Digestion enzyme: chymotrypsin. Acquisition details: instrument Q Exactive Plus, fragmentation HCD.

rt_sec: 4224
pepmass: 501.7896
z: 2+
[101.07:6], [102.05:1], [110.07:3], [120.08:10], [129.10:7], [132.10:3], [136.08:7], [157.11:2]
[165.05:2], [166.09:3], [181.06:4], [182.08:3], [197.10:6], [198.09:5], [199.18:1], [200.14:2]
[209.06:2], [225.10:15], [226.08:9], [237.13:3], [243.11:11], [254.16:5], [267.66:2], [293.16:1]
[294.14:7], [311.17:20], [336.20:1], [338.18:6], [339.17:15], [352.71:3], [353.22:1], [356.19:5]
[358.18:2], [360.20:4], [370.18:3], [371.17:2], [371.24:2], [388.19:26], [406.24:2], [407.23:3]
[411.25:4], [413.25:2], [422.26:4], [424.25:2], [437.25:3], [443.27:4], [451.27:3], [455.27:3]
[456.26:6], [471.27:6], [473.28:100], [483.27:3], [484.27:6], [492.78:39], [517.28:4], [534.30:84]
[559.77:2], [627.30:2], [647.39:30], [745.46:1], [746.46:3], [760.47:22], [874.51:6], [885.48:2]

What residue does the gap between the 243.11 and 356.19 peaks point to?
Observed 113.08, residue mass 113.08, matched to leucine or isoleucine (L/I).

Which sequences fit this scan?
QNILPRVY
Match confidence: 99%

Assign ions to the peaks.
  182.08 y(1)
  437.25 y(3)
  534.30 y(4)
  267.66 y(4)²⁺
  647.39 y(5)
  760.47 y(6)
  874.51 y(7)
  243.11 b(2)
  356.19 b(3)
  411.25 b(7)²⁺
  517.28 y(4)-NH3
  225.10 b(2)-H2O
  226.08 b(2)-NH3
  338.18 b(3)-H2O
  339.17 b(3)-NH3
  451.27 b(4)-H2O
  352.71 b(6)-H2O²⁺
  101.07 a(1)
  492.78 precursor-H2O²⁺
  254.16 PR internal
  136.08 imm(Y)

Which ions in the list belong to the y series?
y1, y3, y4, y5, y6 and y7.

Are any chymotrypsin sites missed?
No missed sites.